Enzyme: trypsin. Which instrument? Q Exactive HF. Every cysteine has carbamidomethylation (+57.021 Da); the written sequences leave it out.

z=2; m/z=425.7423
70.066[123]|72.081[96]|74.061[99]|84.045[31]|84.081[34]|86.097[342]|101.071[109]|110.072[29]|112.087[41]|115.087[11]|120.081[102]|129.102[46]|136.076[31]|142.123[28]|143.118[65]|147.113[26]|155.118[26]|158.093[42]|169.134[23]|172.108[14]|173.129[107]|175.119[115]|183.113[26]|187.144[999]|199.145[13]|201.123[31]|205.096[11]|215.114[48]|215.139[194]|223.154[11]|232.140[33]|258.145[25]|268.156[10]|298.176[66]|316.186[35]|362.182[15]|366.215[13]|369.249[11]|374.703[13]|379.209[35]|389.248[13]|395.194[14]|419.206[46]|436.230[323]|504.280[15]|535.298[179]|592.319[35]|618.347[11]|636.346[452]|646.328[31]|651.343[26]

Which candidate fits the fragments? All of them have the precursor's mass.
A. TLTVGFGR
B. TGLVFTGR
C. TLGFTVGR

Pick A, TLTVGFGR. b and y ions matched: 9 for A, 2 for B and 4 for C.

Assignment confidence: high, 99%
Peak annotations:
y1 175.119
y2 232.140
y3 379.209
y4 436.230
y5 535.298
y5²⁺ 268.156
y6 636.346
b2 215.139
b3 316.186
y1-NH3 158.093
y2-NH3 215.114
y3-NH3 362.182
y4-NH3 419.206
y7-H2O²⁺ 366.215
b3-H2O 298.176
a1 74.061
a2 187.144
int. TV-CO 173.129
int. TV-H2O 183.113
int. TV 201.123
int. GF 205.096
int. TVG 258.145
immonium V 72.081
immonium L/I 86.097
immonium R-NH3 112.087
immonium F 120.081